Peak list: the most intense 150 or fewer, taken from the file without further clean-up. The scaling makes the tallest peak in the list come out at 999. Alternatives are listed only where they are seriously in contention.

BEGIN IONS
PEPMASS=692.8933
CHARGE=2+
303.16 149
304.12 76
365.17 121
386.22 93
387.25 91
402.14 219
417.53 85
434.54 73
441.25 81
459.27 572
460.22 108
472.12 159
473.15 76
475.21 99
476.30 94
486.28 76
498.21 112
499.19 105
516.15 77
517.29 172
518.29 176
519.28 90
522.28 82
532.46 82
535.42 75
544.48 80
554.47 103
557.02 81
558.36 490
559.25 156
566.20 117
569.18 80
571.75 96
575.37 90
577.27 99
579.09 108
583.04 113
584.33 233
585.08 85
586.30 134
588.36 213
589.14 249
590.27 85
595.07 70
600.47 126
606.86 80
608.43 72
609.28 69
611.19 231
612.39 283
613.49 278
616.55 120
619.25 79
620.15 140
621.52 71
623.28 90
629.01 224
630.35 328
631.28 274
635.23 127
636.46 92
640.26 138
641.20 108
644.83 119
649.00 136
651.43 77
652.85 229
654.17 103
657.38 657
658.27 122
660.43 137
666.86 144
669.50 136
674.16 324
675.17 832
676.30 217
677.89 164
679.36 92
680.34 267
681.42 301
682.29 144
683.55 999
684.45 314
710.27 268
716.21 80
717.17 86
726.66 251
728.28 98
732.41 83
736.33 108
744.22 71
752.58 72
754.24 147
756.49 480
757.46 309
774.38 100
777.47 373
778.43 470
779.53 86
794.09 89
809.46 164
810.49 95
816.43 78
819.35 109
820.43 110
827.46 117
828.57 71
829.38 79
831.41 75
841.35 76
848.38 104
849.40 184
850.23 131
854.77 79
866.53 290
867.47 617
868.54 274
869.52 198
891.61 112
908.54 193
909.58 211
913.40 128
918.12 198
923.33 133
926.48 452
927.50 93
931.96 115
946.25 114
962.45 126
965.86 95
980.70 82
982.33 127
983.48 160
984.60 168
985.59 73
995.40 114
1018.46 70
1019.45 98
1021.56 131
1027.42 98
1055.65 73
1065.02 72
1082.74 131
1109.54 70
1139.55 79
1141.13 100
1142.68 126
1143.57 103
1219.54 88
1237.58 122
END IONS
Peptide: ELSADIVVVGVGAR, probability 99%
Modified residues: none
Elemental formula: C60H105N17O20
Measured neutral mass: 1383.772 Da
Order taken from the database: E1-L2, A13-R14
Fragment matches:
  303.16 y_3
  441.25 y_5-H2O
  459.27 y_5
  460.22 y_5 M+1
  498.21 b_5-H2O
  516.15 b_5
  558.36 y_6
  559.25 y_6 M+1
  657.38 y_7
  658.27 y_7 M+1
  683.55 parent-H2O++
  756.49 y_8
  809.46 b_8-H2O
  810.49 b_8-H2O M+1
  827.46 b_8
  828.57 b_8 M+1
  869.52 y_9
  908.54 b_9-H2O
  926.48 b_9
  927.50 b_9 M+1
  983.48 b_10
  984.60 y_10
  985.59 y_10 M+1
  1055.65 y_11
  1139.55 b_12
  1142.68 y_12
  1143.57 y_12 M+1

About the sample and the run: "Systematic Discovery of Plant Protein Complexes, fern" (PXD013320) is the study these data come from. Sampled organism(s): Ceratopteris richardii. Native protein complexes of fern (Ceratopteris richardii) frond extract were separated by size exclusion chromatography to profile co-fractionating proteins. Runs are consecutive fractions of a single separation, with no treatment comparison. Sample conditions: run type: fraction series; material: frond extract; extract: native extract, size exclusion chromatography. The proteins were cleaved with trypsin. MS used: Orbitrap Fusion. The fragment scans are low resolution (about ±0.5 m/z).